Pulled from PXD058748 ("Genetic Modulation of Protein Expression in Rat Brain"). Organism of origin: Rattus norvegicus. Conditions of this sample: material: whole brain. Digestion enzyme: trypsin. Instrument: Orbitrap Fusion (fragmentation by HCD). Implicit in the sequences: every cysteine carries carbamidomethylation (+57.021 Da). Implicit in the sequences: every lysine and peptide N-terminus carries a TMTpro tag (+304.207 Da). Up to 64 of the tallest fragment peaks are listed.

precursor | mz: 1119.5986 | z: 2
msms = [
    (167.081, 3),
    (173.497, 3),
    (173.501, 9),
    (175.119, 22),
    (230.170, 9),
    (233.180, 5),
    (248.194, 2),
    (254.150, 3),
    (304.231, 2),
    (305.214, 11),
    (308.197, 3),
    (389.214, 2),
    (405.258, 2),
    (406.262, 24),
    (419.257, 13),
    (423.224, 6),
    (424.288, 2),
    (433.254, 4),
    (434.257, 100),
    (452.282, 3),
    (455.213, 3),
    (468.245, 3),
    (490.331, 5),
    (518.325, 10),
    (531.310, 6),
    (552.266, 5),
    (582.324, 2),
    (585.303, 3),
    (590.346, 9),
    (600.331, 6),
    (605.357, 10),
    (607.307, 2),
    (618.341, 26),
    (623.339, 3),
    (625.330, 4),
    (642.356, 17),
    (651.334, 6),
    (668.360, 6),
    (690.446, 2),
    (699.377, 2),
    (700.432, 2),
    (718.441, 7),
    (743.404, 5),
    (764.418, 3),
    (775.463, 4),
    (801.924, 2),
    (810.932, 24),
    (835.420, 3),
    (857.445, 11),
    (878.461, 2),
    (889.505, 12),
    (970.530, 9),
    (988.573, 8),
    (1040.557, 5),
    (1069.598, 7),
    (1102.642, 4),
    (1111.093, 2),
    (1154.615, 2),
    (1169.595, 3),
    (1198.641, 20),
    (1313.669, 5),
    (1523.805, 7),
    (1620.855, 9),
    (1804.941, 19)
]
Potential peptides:
1) EPSPPIDEVINTPGVVDR, 99%
Calculated monoisotopic mass: 2237.1864 Da
Explained intensity: 72%
Backbone bonds with an ion: 13 of 17
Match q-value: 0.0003
Source protein: Importin subunit alpha (Kpna6, Q3KR98)
Residues: 116-133
Organism: Rattus norvegicus
Peak labels: 175.119: y1 | 389.214: y3 | 642.356: y6 | 743.404: y7 | 857.445: y8 | 970.530: y9 | 1069.598: y10 | 1198.641: y11 | 1313.669: y12 | 1523.805: y14 | 1620.855: y15 | 810.932: y15^2+ | 1804.941: y17 | 434.257: b1 | 531.310: b2 | 618.341: b3 | 1040.557: b7 | 1169.595: b8 | 625.330: y6-NH3 | 801.924: y15-H2O^2+ | 600.331: b3-H2O | 406.262: a1 | 590.346: a3 | 1111.093: p-NH3^2+ | 254.150: PGV internal | 308.197: PPI internal | 423.224: PPID internal | 455.213: PIDE internal | 468.245: PGVVD internal | 552.266: PPIDE internal | 607.307: PSPPID internal | 651.334: PPIDEV internal | 305.214: cleaved tag